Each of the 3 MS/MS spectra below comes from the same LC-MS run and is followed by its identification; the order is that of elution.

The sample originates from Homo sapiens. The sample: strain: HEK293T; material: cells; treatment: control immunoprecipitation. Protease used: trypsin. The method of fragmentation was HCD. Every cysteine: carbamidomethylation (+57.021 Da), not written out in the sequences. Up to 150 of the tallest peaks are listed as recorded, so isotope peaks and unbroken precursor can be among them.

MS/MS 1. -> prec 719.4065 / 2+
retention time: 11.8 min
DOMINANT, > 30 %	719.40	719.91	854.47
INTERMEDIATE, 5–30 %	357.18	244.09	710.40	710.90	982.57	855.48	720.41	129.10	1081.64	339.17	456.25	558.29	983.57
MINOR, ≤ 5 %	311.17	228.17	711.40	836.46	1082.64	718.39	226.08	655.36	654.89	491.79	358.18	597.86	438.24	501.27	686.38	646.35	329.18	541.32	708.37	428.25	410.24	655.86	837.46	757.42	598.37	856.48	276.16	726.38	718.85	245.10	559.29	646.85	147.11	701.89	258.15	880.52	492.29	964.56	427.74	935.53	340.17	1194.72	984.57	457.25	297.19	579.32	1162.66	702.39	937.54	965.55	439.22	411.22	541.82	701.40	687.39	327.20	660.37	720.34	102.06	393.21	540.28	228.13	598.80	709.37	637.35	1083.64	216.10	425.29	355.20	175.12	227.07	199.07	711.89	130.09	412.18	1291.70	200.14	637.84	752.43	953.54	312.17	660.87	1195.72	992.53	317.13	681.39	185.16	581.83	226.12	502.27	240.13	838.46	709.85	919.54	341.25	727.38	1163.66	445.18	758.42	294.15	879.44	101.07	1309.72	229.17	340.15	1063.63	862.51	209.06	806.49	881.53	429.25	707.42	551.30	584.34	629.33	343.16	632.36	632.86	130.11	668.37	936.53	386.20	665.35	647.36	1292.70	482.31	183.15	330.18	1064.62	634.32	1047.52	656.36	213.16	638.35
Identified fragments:
101.07,imm Q
102.06,a1
129.10,y1-H2O
130.09,y1-NH3
130.11,y1-H2O isotope
147.11,y1
185.16,int IV-CO
200.14,int AK
213.16,int IV
216.10,a2
226.08,b2-H2O
226.12,int PQ
227.07,b2-NH3
228.13,int NI
228.17,int VK
229.17,int VK isotope
244.09,b2
245.10,b2 isotope
258.15,y2-H2O
276.16,y2
297.19,int KPA
327.20,int NIV
329.18,a3
330.18,a3 isotope
339.17,b3-H2O
340.15,b3-NH3
340.17,b3-H2O isotope
341.25,int IVK
357.18,b3
358.18,b3 isotope
386.20,y3-H2O
412.18,int GPQE
425.29,int KPAK
427.74,y8++
428.25,a4
429.25,a4 isotope
438.24,b4-H2O
439.22,b4-NH3
456.25,b4
457.25,b4 isotope
491.79,y9++
492.29,y9++ isotope
501.27,y4
502.27,y4 isotope
540.28,y5-H2O
541.32,y10++
541.82,y10++ isotope
558.29,y5
559.29,y5 isotope
579.32,int PAKGPQ
581.83,b11++
584.34,b5
597.86,y11++
598.37,y11++ isotope
637.35,b12-H2O++
646.35,b12++
646.85,b12++ isotope
647.36,b12++ 2nd isotope
654.89,y12++
668.37,y6-H2O
681.39,b6
686.38,y6
687.39,y6 isotope
710.40,parent-H2O++
710.90,parent-H2O++ isotope
711.40,parent-H2O++ 2nd isotope
719.40,parent++
719.91,parent++ isotope
720.41,parent++ 2nd isotope
752.43,b7
757.42,y7
758.42,y7 isotope
836.46,y8-H2O
837.46,y8-H2O isotope
838.46,y8-H2O 2nd isotope
854.47,y8
855.48,y8 isotope
856.48,y8 2nd isotope
862.51,b8-H2O
880.52,b8
881.53,b8 isotope
919.54,b9-H2O
937.54,b9
964.56,y9-H2O
965.55,y9-H2O isotope
982.57,y9
983.57,y9 isotope
984.57,y9 2nd isotope
1063.63,y10-H2O
1064.62,y10-NH3
1081.64,y10
1082.64,y10 isotope
1083.64,y10 2nd isotope
1162.66,b11
1163.66,b11 isotope
1194.72,y11
1195.72,y11 isotope
1291.70,b12
1292.70,b12 isotope
Proposed sequence: ENIVKPAKGPQEK (secure, 99%)
Mass error: -0.2 ppm; Taxon: Homo sapiens

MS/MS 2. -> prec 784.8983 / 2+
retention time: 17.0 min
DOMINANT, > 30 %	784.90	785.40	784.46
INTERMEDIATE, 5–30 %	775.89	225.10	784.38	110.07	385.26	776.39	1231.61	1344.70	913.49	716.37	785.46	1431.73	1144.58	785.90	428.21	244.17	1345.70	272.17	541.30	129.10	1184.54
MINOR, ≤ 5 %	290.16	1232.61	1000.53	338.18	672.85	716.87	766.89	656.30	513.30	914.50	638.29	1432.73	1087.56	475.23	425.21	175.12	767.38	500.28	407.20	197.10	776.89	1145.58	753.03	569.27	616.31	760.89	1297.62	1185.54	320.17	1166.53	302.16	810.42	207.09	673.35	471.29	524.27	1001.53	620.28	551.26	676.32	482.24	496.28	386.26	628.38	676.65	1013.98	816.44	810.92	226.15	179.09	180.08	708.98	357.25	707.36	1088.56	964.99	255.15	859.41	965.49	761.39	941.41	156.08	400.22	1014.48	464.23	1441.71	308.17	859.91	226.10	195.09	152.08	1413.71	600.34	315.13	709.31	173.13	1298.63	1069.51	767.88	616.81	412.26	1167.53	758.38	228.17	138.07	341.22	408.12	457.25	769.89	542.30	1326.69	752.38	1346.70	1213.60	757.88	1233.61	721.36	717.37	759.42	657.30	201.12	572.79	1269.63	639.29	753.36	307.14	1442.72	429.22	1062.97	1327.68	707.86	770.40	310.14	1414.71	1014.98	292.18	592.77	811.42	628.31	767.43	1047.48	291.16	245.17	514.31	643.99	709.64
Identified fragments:
110.07,imm H
173.13,int SL-CO
175.12,y1
197.10,a2
201.12,int SL
207.09,b2-H2O
225.10,b2
226.10,b2 isotope
255.15,y2-NH3
272.17,y2
320.17,b3-H2O
338.18,b3
385.26,y3
386.26,y3 isotope
407.20,b4-H2O
425.21,b4
457.25,y8++
464.23,b5-H2O
482.24,b5
500.28,y4
551.26,b6-H2O
569.27,b6
572.79,y11++
592.77,b12++
616.31,y12++
616.81,y12++ isotope
628.31,a7
628.38,y5
638.29,b7-H2O
639.29,b7-H2O isotope
656.30,b7
657.30,b7 isotope
672.85,y13++
673.35,y13++ isotope
707.36,y14-H2O++
707.86,y14-H2O++ isotope
716.37,y14++
716.87,y14++ isotope
717.37,y14++ 2nd isotope
759.42,y6
775.89,parent-H2O++
776.39,parent-H2O++ isotope
776.89,parent-H2O++ 2nd isotope
784.90,parent++
785.40,parent++ isotope
785.90,parent++ 2nd isotope
816.44,y7
913.49,y8
914.50,y8 isotope
941.41,b10
1000.53,y9
1001.53,y9 isotope
1069.51,b11
1087.56,y10
1088.56,y10 isotope
1144.58,y11
1145.58,y11 isotope
1166.53,b12-H2O
1167.53,b12-H2O isotope
1184.54,b12
1185.54,b12 isotope
1213.60,y12-H2O
1231.61,y12
1232.61,y12 isotope
1233.61,y12 2nd isotope
1269.63,a13
1297.62,b13
1298.63,b13 isotope
1326.69,y13-H2O
1327.68,y13-H2O isotope
1344.70,y13
1345.70,y13 isotope
1346.70,y13 2nd isotope
1413.71,y14-H2O
1414.71,y14-H2O isotope
1431.73,y14
1432.73,y14 isotope
Proposed sequence: HSLSGSSPGMKDIPR (secure, 99%)
Mass error: +2.8 ppm; Taxon: Homo sapiens

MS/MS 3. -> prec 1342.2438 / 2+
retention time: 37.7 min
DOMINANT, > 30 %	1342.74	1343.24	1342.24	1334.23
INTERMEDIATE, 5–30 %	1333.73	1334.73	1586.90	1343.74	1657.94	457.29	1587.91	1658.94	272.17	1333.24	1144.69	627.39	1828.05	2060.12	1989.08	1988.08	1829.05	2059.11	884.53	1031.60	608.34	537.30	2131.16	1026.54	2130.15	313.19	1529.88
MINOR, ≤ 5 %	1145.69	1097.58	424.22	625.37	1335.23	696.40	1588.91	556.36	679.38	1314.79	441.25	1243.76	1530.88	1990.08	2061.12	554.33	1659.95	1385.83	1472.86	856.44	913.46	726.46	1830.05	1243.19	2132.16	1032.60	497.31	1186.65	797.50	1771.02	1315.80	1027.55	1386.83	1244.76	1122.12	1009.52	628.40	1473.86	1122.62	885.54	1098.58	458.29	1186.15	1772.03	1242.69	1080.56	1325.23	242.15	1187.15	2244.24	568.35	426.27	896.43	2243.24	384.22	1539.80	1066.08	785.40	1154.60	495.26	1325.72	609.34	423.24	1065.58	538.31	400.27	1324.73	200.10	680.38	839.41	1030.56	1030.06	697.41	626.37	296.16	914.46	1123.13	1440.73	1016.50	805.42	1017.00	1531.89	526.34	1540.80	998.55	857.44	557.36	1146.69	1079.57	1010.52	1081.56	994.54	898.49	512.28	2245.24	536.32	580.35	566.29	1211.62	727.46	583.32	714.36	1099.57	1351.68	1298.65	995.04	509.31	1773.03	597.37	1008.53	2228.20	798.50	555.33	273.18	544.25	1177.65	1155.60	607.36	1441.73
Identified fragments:
200.10,b2
242.15,int LQ
272.17,y2
273.18,y2 isotope
296.16,b3-NH3
313.19,b3
384.22,int QLAA
400.27,y3
423.24,b4-H2O
424.22,b4-NH3
426.27,int ALQL
441.25,b4
457.29,y4
458.29,y4 isotope
526.34,a5
536.32,b5-H2O
537.30,b5-NH3
538.31,b5-NH3 isotope
554.33,b5
555.33,b5 isotope
556.36,y5
557.36,y5 isotope
597.37,a6
607.36,b6-H2O
608.34,b6-NH3
609.34,b6-NH3 isotope
625.37,b6
626.37,b6 isotope
627.39,y6
628.40,y6 isotope
679.38,b7-NH3
680.38,b7-NH3 isotope
696.40,b7
697.41,b7 isotope
726.46,y7
727.46,y7 isotope
797.50,y8
798.50,y8 isotope
839.41,b8-NH3
856.44,b8
857.44,b8 isotope
884.53,y9
885.54,y9 isotope
896.43,b9-NH3
913.46,b9
914.46,b9 isotope
994.54,y21++
995.04,y21++ isotope
998.55,a10
1008.53,b10-H2O
1009.52,b10-NH3
1010.52,b10-NH3 isotope
1026.54,b10
1027.55,b10 isotope
1030.06,y22++
1030.56,y22++ isotope
1031.60,y10
1032.60,y10 isotope
1065.58,y23++
1066.08,y23++ isotope
1079.57,b11-H2O
1080.56,b11-NH3
1081.56,b11-NH3 isotope
1097.58,b11
1098.58,b11 isotope
1122.12,y24++
1122.62,y24++ isotope
1123.13,y24++ 2nd isotope
1144.69,y11
1145.69,y11 isotope
1146.69,y11 2nd isotope
1154.60,b12
1155.60,b12 isotope
1177.65,y25-NH3++
1186.15,y25++
1186.65,y25++ isotope
1187.15,y25++ 2nd isotope
1211.62,b13
1242.69,y26++
1243.19,y26++ isotope
1243.76,y12
1244.76,y12 isotope
1298.65,b14
1314.79,y13
1315.80,y13 isotope
1333.24,parent-H2O++
1333.73,parent-NH3++
1334.23,parent-NH3++ isotope
1334.73,parent-NH3++ 2nd isotope
1335.23,parent-NH3++ 3rd isotope
1342.24,parent++
1342.74,parent++ isotope
1343.24,parent++ 2nd isotope
1343.74,parent++ 3rd isotope
1351.68,b15-H2O
1385.83,y14
1386.83,y14 isotope
1440.73,b16
1441.73,b16 isotope
1472.86,y15
1473.86,y15 isotope
1529.88,y16
1530.88,y16 isotope
1531.89,y16 2nd isotope
1539.80,b17
1540.80,b17 isotope
1586.90,y17
1587.91,y17 isotope
1588.91,y17 2nd isotope
1657.94,y18
1658.94,y18 isotope
1659.95,y18 2nd isotope
1771.02,y19
1772.03,y19 isotope
1773.03,y19 2nd isotope
1828.05,y20
1829.05,y20 isotope
1830.05,y20 2nd isotope
1988.08,y21
1989.08,y21 isotope
1990.08,y21 2nd isotope
2059.11,y22
2060.12,y22 isotope
2061.12,y22 2nd isotope
2130.15,y23
2131.16,y23 isotope
2132.16,y23 2nd isotope
2243.24,y24
2244.24,y24 isotope
2245.24,y24 2nd isotope
Proposed sequence: QALQLAACGLAGGSAAVLFSAVAVGKPR (secure, 99%)
Mass error: +3.4 ppm; Taxon: Homo sapiens